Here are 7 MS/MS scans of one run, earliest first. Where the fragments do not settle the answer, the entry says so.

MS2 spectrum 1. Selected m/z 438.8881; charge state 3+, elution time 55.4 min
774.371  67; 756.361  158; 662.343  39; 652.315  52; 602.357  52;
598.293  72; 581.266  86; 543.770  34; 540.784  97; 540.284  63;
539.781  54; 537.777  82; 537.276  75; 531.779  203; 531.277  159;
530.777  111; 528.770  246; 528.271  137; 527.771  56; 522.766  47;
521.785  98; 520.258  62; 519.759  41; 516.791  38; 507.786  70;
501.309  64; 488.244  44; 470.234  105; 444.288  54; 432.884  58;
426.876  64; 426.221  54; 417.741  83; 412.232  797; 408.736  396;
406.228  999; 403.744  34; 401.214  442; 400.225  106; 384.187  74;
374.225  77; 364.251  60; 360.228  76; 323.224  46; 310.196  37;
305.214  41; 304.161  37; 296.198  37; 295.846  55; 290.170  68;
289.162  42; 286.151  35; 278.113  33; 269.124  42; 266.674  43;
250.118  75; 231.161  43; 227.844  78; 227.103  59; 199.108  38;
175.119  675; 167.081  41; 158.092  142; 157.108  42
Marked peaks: 157.11 [y1-H2O], 158.09 [y1-NH3], 175.12 [y1], 199.11 [int. PE-CO], 227.10 [int. PE], 231.16 [b1++], 286.15 [y2-H2O], 304.16 [y2], 305.21 [intact tag], 310.20 [b3++], 374.23 [b4++], 384.19 [y3-NH3], 401.21 [y3], 406.23 [precursor-H3PO4+++], 408.74 [b5-H3PO4++], 432.88 [precursor-H2O+++], 470.23 [y4-H3PO4], 501.31 [b2-NH3], 521.79 [b7-H3PO4++], 598.29 [y5-H3PO4], 602.36 [b3-NH3], 756.36 [y7-H3PO4]
Best candidate: [TMTpro]-RGTQS[Phospho]PER, probability 99%
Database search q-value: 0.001
Measured neutral mass: 1313.642 Da

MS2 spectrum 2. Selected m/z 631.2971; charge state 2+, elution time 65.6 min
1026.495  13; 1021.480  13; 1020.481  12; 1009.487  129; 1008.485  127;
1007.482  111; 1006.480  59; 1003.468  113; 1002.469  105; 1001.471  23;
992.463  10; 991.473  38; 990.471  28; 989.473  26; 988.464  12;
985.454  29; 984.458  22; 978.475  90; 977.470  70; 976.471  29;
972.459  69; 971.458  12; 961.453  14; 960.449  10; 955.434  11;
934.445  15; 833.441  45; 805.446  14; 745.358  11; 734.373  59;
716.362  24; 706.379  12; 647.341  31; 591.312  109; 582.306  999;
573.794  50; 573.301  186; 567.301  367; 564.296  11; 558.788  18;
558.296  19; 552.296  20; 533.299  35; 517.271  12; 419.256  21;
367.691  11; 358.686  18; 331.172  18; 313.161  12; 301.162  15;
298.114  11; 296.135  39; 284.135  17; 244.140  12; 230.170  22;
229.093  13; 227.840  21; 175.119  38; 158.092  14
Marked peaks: 158.09 [y1-NH3], 175.12 [y1], 244.14 [y2-H3PO4], 331.17 [y3-H3PO4], 419.26 [b1], 517.27 [y5-H3PO4], 533.30 [b2], 582.31 [precursor-H3PO4++], 647.34 [b3], 706.38 [a4], 716.36 [b4-H2O], 734.37 [b4], 745.36 [y7-H3PO4], 805.45 [a5], 833.44 [b5]
Best candidate: [TMTpro]-NNNSVSS[Phospho]R, probability 85%; else [TMTpro]-NNNSVS[Phospho]SR, probability 15%
These differ only in where the modification sits.
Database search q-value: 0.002
Measured neutral mass: 1260.580 Da

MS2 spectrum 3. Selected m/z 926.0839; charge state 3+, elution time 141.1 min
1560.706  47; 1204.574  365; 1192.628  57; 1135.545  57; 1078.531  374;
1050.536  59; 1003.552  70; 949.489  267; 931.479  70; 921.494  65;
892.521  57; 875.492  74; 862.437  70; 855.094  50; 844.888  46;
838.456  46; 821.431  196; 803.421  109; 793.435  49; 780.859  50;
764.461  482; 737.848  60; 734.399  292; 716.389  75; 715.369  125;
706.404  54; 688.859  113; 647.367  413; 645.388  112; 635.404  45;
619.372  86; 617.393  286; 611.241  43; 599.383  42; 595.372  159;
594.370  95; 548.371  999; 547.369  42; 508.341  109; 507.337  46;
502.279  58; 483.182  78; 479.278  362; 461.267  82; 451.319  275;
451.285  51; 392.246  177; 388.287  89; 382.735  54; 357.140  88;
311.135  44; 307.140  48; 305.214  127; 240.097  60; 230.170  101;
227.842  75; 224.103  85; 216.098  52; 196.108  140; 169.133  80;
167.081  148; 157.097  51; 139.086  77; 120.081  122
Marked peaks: 120.08 [F immonium], 216.10 [int. SQ], 305.21 [intact tag], 357.14 [int. PSGD], 382.74 [y4-H3PO4++], 392.25 [b1], 451.29 [a2], 451.32 [y1], 461.27 [b2-H2O], 479.28 [b2], 548.37 [y2], 617.39 [y3-H3PO4], 619.37 [a4], 647.37 [b4], 688.86 [y10-H3PO4++], 706.40 [a5], 715.37 [y3], 716.39 [b5-H2O], 734.40 [b5], 737.85 [y10++], 764.46 [y4-H3PO4], 793.44 [a6], 803.42 [b6-H2O], 821.43 [b6], 862.44 [y4], 892.52 [y5-H3PO4], 921.49 [a7], 931.48 [b7-H2O], 949.49 [b7], 1050.54 [a8], 1078.53 [b8], 1135.55 [b9], 1192.63 [y8-H3PO4], 1204.57 [b10-H3PO4], 1560.71 [b14-H3PO4]
Best candidate: [TMTpro]-SSPASSQEGS[Phospho]PSGDQQFS[Phospho]PK[TMTpro], probability 99%
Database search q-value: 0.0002
Measured neutral mass: 2775.230 Da

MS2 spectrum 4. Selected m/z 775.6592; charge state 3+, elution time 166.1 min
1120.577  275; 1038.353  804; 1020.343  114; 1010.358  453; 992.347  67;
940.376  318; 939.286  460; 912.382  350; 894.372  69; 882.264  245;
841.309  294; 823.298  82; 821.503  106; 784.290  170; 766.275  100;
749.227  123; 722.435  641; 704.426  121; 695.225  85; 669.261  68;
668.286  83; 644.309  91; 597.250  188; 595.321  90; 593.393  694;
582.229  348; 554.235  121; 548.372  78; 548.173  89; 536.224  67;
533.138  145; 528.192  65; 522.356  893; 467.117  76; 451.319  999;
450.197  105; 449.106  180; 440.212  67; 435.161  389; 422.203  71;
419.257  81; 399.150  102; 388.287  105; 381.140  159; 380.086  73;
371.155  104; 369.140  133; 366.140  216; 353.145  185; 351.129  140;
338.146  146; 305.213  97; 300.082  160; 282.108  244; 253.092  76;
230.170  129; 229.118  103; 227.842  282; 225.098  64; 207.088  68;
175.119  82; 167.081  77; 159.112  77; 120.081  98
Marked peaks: 120.08 [F immonium], 225.10 [int. DH-CO], 229.12 [int. VE], 253.09 [int. DH], 305.21 [intact tag], 338.15 [a3], 366.14 [b3], 380.09 [int. PS[Phospho]D], 435.16 [b4-H3PO4], 451.32 [y1], 467.12 [int. PS[Phospho]DS], 522.36 [y2], 533.14 [b4], 582.23 [b5-H3PO4], 593.39 [y3], 595.32 [y9-H3PO4++], 644.31 [y9++], 669.26 [b6-H3PO4], 695.23 [int. PS[Phospho]DSVE], 704.43 [y4-H2O], 722.44 [y4], 749.23 [b6-H2O], 784.29 [b7-H3PO4], 821.50 [y5], 841.31 [b8-H3PO4], 882.26 [b7], 939.29 [b8], 940.38 [b9-H3PO4], 1010.36 [a9], 1020.34 [b9-H2O], 1038.35 [b9]
Best candidate: [Acetyl]-ADHS[Phospho]FSDGVPS[Phospho]DSVEAAK[TMTpro], probability 50%; else [Acetyl]-ADHS[Phospho]FSDGVPSDS[Phospho]VEAAK[TMTpro], probability 50%
These differ only in where the modification sits.
Measured neutral mass: 2323.956 Da

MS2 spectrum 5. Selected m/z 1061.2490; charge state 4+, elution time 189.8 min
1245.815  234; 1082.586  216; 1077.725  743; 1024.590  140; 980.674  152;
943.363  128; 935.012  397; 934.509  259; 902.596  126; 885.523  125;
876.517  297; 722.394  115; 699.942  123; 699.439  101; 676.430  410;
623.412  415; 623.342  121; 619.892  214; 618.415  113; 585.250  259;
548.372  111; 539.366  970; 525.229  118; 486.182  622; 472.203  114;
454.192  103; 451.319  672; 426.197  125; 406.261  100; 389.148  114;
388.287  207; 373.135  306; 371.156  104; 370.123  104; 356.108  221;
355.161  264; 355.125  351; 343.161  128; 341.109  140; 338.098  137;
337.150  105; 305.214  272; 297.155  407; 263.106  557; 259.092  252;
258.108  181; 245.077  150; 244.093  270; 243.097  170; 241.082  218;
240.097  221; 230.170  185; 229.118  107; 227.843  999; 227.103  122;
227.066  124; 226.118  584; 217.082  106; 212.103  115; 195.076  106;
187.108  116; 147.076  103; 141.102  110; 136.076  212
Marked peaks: 136.08 [Y immonium], 243.10 [b2], 297.16 [int. PQA], 305.21 [intact tag], 337.15 [int. EPQ-H2O], 343.16 [a3], 355.13 [int. EQD-H2O], 355.16 [int. EPQ], 371.16 [b3], 373.14 [int. EQD], 426.20 [int. EPQA], 451.32 [y1], 472.20 [int. EQDV], 486.18 [b4], 539.37 [y4++], 585.25 [b5], 623.34 [y11+++], 623.41 [y6++], 885.52 [y11-H3PO4++], 934.51 [y11++], 935.01 [y11++ isotope], 943.36 [b8], 980.67 [y3], 1077.73 [y4], 1082.59 [y14++], 1245.82 [y6]
Best candidate: [Acetyl]-AEQDVENDLLDYDEEEEPQAPQES[Phospho]TPAPPK[TMTpro]K[TMTpro], probability 55%; else [Acetyl]-AEQDVENDLLDYDEEEEPQAPQEST[Phospho]PAPPK[TMTpro]K[TMTpro], probability 35%
These differ only in where the modification sits.
Measured neutral mass: 4240.967 Da

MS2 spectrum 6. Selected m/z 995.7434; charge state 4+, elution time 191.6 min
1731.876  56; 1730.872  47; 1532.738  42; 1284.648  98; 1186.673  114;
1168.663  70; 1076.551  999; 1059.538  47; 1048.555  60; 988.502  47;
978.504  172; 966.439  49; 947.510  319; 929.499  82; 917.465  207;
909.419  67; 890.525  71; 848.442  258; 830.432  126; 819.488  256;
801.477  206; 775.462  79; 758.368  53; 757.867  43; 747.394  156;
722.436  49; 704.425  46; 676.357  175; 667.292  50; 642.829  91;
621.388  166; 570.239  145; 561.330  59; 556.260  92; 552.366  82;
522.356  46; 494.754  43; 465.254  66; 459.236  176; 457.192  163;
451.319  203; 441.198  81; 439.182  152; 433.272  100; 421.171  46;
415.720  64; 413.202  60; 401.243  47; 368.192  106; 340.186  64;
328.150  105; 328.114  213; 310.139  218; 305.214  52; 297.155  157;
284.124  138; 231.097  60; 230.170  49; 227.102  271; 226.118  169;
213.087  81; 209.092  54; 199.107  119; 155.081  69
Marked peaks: 155.08 [int. GP], 199.11 [int. PT], 209.09 [int. EP-H2O], 213.09 [int. PD], 226.12 [int. PQ], 227.10 [int. EP], 231.10 [int. ET], 284.12 [int. GPE], 297.16 [int. PQA], 305.21 [intact tag], 310.14 [int. PET-H2O], 328.11 [int. PDD], 328.15 [int. PET], 340.19 [int. PEL], 368.19 [int. PQAA], 433.27 [b1], 441.20 [int. LPDD], 451.32 [y1], 457.19 [int. EPET], 459.24 [y5++], 494.75 [y6++], 552.37 [y2], 556.26 [int. PETEV], 561.33 [b2], 570.24 [int. PDDLE], 621.39 [y3-H3PO4], 642.83 [y9++], 667.29 [int. PELPDD], 676.36 [b3], 722.44 [y4-H3PO4], 747.39 [b4], 819.49 [y5-H3PO4], 830.43 [b5-H2O], 848.44 [b5], 890.53 [y6-H3PO4], 917.47 [y5], 929.50 [b6-H2O], 947.51 [b6], 988.50 [y6], 1048.56 [a7], 1059.54 [y7], 1076.55 [b7], 1186.67 [y9-H3PO4], 1284.65 [y9], 1532.74 [b11], 1730.87 [b13], 1731.88 [b13 isotope]
Best candidate: [TMTpro]-QQDATVEPETEVVGPELPDDLEPQAAPTS[Phospho]TK[TMTpro], probability 90%; else [TMTpro]-QQDATVEPETEVVGPELPDDLEPQAAPT[Phospho]STK[TMTpro], probability 5%
These differ only in where the modification sits.
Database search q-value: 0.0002
Measured neutral mass: 3978.944 Da

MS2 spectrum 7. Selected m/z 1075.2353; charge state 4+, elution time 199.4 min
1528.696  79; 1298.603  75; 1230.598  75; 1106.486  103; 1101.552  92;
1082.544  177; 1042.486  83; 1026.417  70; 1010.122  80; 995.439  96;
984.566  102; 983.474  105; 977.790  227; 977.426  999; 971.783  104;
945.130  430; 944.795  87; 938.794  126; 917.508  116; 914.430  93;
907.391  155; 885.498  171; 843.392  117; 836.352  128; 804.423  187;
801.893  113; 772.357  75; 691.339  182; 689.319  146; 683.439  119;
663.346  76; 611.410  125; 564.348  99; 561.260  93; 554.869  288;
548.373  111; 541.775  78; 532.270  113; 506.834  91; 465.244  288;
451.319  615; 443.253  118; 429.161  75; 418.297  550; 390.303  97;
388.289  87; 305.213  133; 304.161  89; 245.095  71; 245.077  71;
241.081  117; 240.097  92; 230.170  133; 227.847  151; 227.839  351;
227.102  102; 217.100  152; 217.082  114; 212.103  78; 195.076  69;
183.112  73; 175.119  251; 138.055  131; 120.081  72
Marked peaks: 175.12 [y1], 304.16 [y2], 305.21 [intact tag], 390.30 [a1], 418.30 [b1], 561.26 [y4], 683.44 [b4-H3PO4], 689.32 [y5], 772.36 [y6-CH4SO], 836.35 [y6], 843.39 [y7-CH4SO], 885.50 [b6-H3PO4], 907.39 [y7], 914.43 [y8-CH4SO], 983.47 [b6], 984.57 [b7-H3PO4], 1042.49 [y9-CH4SO], 1082.54 [b7], 1106.49 [y9], 1298.60 [y11-CH4SO], 1528.70 [b11]
Best candidate: [TMTpro]-LPS[Phospho]VSDVSEETLTSEAAM[Oxidation]ETDITEQQQAAM[Oxidation]QQEER, probability 60%; else [TMTpro]-LPSVS[Phospho]DVSEETLTSEAAM[Oxidation]ETDITEQQQAAM[Oxidation]QQEER, probability 25%
These differ only in where the modification sits.
Measured neutral mass: 4296.912 Da

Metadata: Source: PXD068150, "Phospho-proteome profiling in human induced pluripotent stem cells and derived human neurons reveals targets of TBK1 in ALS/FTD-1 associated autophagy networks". The sample analysed here came from Homo sapiens. Sample details: method: TMTpro 18-plex, Orbitrap HCD MS2. Cleavage enzyme: trypsin. The fragmentation method was HCD.